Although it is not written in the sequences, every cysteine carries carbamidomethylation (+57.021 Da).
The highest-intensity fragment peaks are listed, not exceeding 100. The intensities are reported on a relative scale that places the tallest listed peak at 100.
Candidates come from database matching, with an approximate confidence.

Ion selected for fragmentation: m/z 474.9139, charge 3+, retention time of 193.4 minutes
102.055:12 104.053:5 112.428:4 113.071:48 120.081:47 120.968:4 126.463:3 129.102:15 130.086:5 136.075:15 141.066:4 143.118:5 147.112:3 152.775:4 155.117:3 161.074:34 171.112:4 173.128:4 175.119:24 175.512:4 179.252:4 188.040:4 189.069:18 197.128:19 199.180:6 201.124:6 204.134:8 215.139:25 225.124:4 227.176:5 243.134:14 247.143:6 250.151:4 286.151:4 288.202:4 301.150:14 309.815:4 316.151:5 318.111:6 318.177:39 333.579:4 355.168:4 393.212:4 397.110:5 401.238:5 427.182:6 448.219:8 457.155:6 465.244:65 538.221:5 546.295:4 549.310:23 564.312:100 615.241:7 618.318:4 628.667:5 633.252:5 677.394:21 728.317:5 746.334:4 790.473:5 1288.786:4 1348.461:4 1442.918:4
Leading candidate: GMELSDLIVFNGK
Confidence in the match: 99%
Modified residues: none | Molecular formula: C63H103N15O20S | Precursor error: -1.8 ppm | Share of listed intensity explained: 66% | Backbone bonds with an ion: 9 of 12 | Protein: Soluble calcium-activated nucleotidase 1 (CANT1, Q8WVQ1) | Location: 164-176 | Species: Homo sapiens
What each peak is:
- 147.11: y1
- 204.13: y2
- 318.18: y3
- 465.24: y4
- 564.31: y5
- 677.39: y6
- 790.47: y7
- 189.07: b2
- 318.11: b3
- 633.25: b6
- 746.33: b7
- 129.10: y1-H2O
- 130.09: y1-NH3
- 301.15: y3-NH3
- 448.22: y4-NH3
- 615.24: b6-H2O
- 161.07: a2
- 173.13: int(LS-CO)
- 199.18: int(LI-CO)
- 201.12: int(LS)
- 215.14: int(EL-CO)
- 225.12: int(EL-H2O)
- 227.18: int(LI)
- 243.13: int(EL)
- 247.14: int(VF)
- 316.15: int(LSD)
- 102.06: imm. E
- 104.05: imm. M
- 120.08: imm. F

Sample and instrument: The sample under study is from Homo sapiens. Sample details: material: colorectal tissue, microdissected cells (FFPE); clinical group: normal mucosa. The protein sample was treated with trypsin for digestion. Fragmentation method: HCD.